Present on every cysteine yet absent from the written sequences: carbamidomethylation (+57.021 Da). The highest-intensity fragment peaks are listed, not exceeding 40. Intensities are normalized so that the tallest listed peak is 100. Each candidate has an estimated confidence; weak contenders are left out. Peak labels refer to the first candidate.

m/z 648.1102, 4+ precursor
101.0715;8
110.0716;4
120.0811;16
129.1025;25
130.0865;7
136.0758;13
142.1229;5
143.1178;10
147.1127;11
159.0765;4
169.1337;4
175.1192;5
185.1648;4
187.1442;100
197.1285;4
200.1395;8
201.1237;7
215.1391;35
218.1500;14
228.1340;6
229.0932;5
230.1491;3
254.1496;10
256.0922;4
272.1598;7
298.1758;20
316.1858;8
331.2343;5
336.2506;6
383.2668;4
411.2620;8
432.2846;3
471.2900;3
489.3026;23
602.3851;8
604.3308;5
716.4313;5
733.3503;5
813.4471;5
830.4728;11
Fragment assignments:
| m/z | ion |
|---|---|
| 147.1127 | y1 |
| 218.1500 | y2 |
| 331.2343 | y3 |
| 432.2846 | y4 |
| 489.3026 | y5 |
| 602.3851 | y6 |
| 716.4313 | y7 |
| 830.4728 | y8 |
| 215.1391 | b2 |
| 316.1858 | b3 |
| 129.1025 | y1-H2O |
| 130.0865 | y1-NH3 |
| 200.1395 | y2-H2O |
| 201.1237 | y2-NH3 |
| 471.2900 | y5-H2O |
| 813.4471 | y8-NH3 |
| 197.1285 | b2-H2O |
| 298.1758 | b3-H2O |
| 411.2620 | b4-H2O |
| 187.1442 | a2 |
| 159.0765 | int TG |
| 228.1340 | int IN |
| 229.0932 | int NN |
| 230.1491 | int TK |
| 254.1496 | int TGI-H2O |
| 272.1598 | int TGI |
Best match: TLTIVDTGIGM[+15.9949]TKADLINNLGTIAK
Chance of being right: 0.45
Runners-up: TLTLVDTGIGM[+15.9949]TKADLINNLGTIAK (0.45)
Leucine and isoleucine cannot be told apart here.
Neutral mass: 2588.412 Da

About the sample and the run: Organism: Homo sapiens. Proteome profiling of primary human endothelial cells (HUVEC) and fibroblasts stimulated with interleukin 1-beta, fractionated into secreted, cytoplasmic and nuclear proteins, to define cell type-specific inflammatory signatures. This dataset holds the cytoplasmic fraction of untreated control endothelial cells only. Fragmented using HCD.